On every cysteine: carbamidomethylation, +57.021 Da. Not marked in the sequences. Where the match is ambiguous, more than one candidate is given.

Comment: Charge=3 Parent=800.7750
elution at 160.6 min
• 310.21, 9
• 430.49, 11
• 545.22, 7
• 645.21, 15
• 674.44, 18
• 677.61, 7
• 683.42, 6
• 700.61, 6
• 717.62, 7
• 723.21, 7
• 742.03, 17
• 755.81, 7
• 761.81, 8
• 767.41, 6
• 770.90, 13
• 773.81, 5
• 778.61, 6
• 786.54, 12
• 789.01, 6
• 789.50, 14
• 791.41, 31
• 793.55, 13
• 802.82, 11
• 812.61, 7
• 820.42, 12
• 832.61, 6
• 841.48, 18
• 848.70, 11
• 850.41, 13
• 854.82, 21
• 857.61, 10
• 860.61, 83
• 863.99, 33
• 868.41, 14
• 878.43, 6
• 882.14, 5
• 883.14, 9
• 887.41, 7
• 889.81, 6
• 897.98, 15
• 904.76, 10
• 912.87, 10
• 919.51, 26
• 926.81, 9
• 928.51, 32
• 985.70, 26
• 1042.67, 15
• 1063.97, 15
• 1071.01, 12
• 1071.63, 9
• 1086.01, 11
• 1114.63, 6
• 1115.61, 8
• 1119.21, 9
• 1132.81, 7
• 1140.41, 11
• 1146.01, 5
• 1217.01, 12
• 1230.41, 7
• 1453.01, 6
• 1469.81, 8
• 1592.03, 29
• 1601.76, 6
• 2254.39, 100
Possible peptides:
  KAMLEDIAILTGGQVVSEDLGIK, 90%
Modified residues: none
Formula: C105H182N26O35S
Monoisotopic mass: 2399.2982 Da
Precursor mass error: +2.1 ppm
Intensity explained: 42%
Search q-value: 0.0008
Residues the ladder does not order: K1-I9, L10-V15
Peak identities: 430.49 [y4]; 674.44 [y6]; 770.90 [b15++]; 820.42 [b16++]; 860.61 [y8]; 863.99 [b17++]; 919.51 [b18-H2O++]; 928.51 [b18++]; 985.70 [b9]; 1042.67 [b20++]; 1071.01 [b21++]; 2254.39 [b22]

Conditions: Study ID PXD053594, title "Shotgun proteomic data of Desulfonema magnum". Species of origin: Desulfonema magnum str. Montpellier. Sample details: material: cells; medium: butyrate; extract: whole-cell lysate, in-solution tryptic digest (shotgun). Protease: trypsin. MS used: Bruker Daltonics amaZon series. Fragments were measured at unit resolution, so match them within 0.5 m/z.